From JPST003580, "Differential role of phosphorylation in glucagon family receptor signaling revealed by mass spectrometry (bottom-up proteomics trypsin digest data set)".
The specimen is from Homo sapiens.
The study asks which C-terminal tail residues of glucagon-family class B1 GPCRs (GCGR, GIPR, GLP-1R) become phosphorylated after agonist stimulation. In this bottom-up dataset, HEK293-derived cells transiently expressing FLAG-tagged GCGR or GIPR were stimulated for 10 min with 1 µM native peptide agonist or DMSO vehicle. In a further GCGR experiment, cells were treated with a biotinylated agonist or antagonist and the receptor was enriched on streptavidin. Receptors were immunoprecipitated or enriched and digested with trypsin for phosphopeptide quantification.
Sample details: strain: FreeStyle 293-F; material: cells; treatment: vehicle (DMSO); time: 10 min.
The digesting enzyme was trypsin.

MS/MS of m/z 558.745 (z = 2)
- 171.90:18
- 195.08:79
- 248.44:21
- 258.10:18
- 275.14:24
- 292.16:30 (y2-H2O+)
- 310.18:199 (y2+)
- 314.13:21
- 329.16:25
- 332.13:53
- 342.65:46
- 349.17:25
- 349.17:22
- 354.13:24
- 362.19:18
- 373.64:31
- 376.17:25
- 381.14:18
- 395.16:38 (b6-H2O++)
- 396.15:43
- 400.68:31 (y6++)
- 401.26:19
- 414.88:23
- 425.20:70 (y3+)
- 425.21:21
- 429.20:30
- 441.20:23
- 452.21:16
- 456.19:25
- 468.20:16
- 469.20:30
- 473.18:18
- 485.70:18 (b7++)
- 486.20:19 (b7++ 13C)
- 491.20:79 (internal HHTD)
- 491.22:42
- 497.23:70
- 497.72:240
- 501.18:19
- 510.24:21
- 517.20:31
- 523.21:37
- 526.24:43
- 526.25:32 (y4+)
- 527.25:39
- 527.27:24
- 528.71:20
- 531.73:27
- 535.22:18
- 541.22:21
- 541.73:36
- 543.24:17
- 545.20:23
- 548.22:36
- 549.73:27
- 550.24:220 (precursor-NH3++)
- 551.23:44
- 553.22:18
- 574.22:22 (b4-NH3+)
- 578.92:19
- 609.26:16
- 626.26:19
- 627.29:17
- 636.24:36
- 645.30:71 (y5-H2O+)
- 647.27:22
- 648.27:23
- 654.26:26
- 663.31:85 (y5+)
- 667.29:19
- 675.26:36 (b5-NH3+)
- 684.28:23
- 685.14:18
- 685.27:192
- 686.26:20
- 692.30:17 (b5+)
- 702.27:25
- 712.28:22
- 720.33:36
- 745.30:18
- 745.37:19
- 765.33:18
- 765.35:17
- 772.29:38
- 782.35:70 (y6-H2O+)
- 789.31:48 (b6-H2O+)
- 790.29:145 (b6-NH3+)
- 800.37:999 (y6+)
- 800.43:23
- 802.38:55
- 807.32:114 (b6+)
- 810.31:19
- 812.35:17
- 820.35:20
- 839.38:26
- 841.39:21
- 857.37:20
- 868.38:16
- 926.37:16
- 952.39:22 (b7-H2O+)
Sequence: [Carbamidomethyl]-QMHHTDYK
ID confidence: 55%
Also possible: QM[Carbamidomethyl]HHTDYK, probability 10%; QMH[Carbamidomethyl]HTDYK, probability 10%
Localization is not certain.